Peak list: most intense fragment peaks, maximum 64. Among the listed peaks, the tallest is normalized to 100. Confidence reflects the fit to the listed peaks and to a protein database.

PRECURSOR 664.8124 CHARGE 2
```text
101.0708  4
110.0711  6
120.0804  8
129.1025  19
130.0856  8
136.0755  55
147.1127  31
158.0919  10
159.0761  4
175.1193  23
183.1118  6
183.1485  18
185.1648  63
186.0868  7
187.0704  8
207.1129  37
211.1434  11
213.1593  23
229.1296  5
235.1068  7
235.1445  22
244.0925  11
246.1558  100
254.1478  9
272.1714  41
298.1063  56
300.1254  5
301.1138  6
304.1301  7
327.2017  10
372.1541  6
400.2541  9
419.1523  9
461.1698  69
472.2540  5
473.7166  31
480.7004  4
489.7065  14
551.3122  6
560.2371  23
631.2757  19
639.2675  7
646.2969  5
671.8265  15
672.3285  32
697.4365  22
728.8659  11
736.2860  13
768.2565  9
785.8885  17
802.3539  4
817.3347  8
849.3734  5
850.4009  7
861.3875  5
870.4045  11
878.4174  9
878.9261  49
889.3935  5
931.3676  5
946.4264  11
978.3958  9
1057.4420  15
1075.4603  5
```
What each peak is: y1-18 129.10; y1-17 130.09; immonium Y 136.08; y1 147.11; a2 185.16; b2 213.16; y2 298.11; internal NGE 301.11; b3 327.20; y3 461.17; y4 560.24; y5 631.28; y7 817.33
Assignment: LVNANGEAVYC[Trioxidation]K
Certainty: high
Formula: C55H89N15O21S | Calculated mass: 1327.6078 Da | Precursor error: +1.8 ppm | Share of listed intensity explained: 36% | Backbone bonds with an ion: 8 of 11 | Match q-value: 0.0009 | From protein: Catalase (CAT, P00432) | Location: 222-233 | Taxon: Bos taurus | Measured neutral mass: 1327.610 Da | Stretches of unproven order: L1-V2, A4-N5, G6-E7

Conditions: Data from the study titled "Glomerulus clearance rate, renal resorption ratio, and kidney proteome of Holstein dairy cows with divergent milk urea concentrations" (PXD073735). The biological material was derived from Bos taurus. Experimental condition: strain: German Holstein; material: kidney cortex and medulla; medium: total mixed ration, 15% crude protein. Enzyme used for proteolysis: trypsin. Mass spectrometer used: Q Exactive HF.